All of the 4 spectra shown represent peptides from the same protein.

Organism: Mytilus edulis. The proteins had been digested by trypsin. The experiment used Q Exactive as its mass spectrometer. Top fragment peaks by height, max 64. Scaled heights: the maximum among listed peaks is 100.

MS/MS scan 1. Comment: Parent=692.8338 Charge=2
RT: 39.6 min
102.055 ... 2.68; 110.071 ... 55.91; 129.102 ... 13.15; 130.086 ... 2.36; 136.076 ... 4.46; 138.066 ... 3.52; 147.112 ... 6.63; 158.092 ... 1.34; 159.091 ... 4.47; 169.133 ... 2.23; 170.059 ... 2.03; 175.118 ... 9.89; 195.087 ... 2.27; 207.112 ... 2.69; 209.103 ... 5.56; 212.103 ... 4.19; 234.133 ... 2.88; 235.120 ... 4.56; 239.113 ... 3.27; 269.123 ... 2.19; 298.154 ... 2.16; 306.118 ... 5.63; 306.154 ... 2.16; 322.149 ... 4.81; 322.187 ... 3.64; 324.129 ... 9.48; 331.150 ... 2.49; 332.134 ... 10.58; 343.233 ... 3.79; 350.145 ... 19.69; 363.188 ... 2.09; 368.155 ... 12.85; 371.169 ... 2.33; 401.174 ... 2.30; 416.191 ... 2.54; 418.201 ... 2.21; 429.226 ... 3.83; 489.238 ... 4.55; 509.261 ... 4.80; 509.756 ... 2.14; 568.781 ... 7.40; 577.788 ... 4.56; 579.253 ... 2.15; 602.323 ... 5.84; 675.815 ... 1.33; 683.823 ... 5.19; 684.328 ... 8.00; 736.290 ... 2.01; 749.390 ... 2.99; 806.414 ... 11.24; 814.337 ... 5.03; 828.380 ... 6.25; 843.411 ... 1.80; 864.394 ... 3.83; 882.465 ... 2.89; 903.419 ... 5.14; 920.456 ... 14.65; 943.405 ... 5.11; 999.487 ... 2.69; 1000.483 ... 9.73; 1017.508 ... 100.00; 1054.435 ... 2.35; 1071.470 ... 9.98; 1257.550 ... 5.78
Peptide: ETHPNGFLANER (confidence 99%)
Fragment annotation:
- 102.055: a1
- 110.071: Imm-H
- 158.092: y1-17
- 175.118: y1
- 212.103: internal PN
- 235.120: internal HP
- 239.113: internal TH
- 269.123: internal PNG
- 350.145: b3-18
- 368.155: b3
- 401.174: y3-17
- 416.191: internal PNGF
- 418.201: y3
- 489.238: y4
- 509.261: y9(2+)
- 568.781: y10-18(2+)
- 577.788: y10(2+)
- 579.253: b5
- 602.323: y5
- 683.823: parent-18(2+)
- 684.328: parent-18(2+)+i
- 749.390: y6
- 806.414: y7
- 903.419: y8-17
- 920.456: y8
- 999.487: y9-18
- 1000.483: y9-17
- 1017.508: y9

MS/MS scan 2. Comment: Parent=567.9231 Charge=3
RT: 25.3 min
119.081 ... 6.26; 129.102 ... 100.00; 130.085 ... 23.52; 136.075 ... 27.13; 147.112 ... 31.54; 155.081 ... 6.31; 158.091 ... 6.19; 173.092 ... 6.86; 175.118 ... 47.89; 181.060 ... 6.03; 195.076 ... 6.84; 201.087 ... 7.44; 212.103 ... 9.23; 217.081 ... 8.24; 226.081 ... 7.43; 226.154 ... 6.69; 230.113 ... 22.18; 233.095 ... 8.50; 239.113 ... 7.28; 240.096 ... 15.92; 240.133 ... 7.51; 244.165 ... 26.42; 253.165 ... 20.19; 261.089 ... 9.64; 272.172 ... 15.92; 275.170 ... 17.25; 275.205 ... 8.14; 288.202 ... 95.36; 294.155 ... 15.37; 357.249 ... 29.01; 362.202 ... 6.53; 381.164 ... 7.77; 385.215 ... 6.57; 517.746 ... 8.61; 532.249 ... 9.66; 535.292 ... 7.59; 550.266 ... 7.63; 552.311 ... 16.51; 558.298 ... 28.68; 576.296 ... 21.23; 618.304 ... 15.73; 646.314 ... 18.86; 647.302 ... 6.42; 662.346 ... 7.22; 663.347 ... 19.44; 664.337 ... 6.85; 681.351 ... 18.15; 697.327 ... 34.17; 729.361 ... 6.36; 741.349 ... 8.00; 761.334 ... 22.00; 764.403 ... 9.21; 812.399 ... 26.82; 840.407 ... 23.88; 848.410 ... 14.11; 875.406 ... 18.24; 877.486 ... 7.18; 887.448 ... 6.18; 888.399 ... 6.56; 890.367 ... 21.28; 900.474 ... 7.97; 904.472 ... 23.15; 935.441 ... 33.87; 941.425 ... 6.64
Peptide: LRDM(+15.99)NDEMENYKK (confidence 99%)
Fragment annotation:
- 129.102: y1-18
- 130.085: y1-17
- 136.075: Imm-Y
- 147.112: y1
- 253.165: b2-17
- 275.205: y2
- 381.164: b6(2+)
- 385.215: b3
- 532.249: b4
- 535.292: y4-17
- 552.311: y4
- 663.347: y5-18
- 664.337: y5-17
- 681.351: y5
- 697.327: b6-64
- 761.334: b6
- 812.399: y6
- 890.367: b7
- 941.425: y7

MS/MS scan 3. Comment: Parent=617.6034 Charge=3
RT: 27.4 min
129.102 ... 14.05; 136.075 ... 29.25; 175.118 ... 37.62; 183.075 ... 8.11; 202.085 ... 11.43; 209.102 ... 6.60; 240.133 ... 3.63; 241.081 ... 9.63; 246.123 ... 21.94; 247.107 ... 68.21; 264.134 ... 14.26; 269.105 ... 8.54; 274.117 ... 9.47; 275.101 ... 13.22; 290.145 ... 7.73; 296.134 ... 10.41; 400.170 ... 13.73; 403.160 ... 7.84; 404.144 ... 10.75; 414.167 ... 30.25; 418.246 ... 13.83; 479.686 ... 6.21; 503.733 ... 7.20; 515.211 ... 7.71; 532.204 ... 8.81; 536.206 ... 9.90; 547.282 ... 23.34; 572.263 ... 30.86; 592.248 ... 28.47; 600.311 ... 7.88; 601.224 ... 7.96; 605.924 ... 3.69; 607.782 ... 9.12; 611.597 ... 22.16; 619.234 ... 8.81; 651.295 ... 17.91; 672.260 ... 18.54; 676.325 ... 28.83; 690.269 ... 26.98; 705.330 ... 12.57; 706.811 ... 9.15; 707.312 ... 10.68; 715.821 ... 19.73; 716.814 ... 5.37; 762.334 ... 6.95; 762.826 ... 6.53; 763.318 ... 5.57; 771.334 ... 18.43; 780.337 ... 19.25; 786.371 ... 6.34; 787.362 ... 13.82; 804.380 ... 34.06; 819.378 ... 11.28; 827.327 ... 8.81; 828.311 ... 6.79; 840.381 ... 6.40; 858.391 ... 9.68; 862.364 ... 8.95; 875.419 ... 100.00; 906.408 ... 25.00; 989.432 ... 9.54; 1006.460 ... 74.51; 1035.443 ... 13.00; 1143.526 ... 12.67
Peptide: QYEESAHMAQEEKDR (confidence 99%)
Fragment annotation:
- 136.075: Imm-Y
- 175.118: y1
- 209.102: internal AH
- 264.134: a2
- 269.105: internal HM
- 274.117: b2-18
- 275.101: b2-17
- 290.145: y2
- 296.134: internal SAH
- 403.160: b3-18
- 404.144: b3-17
- 414.167: b7-18(2+)
- 479.686: b8-18(2+)
- 503.733: y8(2+)
- 515.211: b9-18(2+)
- 532.204: b4-18
- 547.282: y4
- 572.263: y9(2+)
- 607.782: y10(2+)
- 611.597: parent-18(3+)
- 619.234: b5-18
- 651.295: y11(2+)
- 676.325: y5
- 690.269: b6-18
- 706.811: y12-18(2+)
- 707.312: y12-18(2+)+i
- 715.821: y12(2+)
- 771.334: y13-18(2+)
- 780.337: y13(2+)
- 786.371: y6-18
- 787.362: y6-17
- 804.380: y6
- 827.327: b7-18
- 828.311: b7-17
- 858.391: y7-17
- 875.419: y7
- 989.432: y8-17
- 1006.460: y8
- 1143.526: y9

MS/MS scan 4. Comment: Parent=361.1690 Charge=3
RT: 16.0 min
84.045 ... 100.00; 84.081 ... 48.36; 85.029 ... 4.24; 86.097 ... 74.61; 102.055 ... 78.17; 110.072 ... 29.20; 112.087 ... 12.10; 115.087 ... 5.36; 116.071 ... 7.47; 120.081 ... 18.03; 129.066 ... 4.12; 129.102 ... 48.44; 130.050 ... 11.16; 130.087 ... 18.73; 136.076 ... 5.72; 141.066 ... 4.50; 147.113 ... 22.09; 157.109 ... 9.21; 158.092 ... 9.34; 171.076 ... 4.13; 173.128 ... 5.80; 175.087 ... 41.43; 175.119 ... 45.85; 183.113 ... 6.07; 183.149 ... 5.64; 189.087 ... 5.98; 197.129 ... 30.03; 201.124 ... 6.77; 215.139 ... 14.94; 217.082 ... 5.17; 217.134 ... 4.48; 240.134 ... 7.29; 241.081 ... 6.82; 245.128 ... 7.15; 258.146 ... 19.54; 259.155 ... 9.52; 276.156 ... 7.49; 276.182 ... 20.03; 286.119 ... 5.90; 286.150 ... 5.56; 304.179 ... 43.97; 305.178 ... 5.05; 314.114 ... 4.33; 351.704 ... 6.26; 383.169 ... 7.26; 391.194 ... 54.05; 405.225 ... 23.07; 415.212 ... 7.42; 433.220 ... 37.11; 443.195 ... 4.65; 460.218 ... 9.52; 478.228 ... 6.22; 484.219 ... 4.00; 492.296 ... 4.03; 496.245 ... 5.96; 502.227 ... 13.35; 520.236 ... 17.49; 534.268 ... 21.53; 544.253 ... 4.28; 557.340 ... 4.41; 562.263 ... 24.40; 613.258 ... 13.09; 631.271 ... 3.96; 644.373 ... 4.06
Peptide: RFEEESER (confidence 99%)
Fragment annotation:
- 84.045: Imm-E-18
- 102.055: Imm-E
- 112.087: Imm-R-17
- 120.081: Imm-F
- 157.109: y1-18
- 158.092: y1-17
- 175.119: y1
- 276.182: a2
- 286.150: y2-18
- 304.179: b2
- 391.194: y3
- 405.225: a3
- 415.212: b3-18
- 433.220: b3
- 502.227: y4-18
- 520.236: y4
- 534.268: a4
- 544.253: b4-18
- 562.263: b4
- 631.271: y5-18

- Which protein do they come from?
  RDX (MEDL_36806, A0A8S3T3C9).

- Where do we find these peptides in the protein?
  ETHPNGFLANER (140-151), RFEEESER (346-353), LRDMNDEMENYKK (365-377), QYEESAHMAQEEKDR (395-409).

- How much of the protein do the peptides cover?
  48 of 605 residues (8%).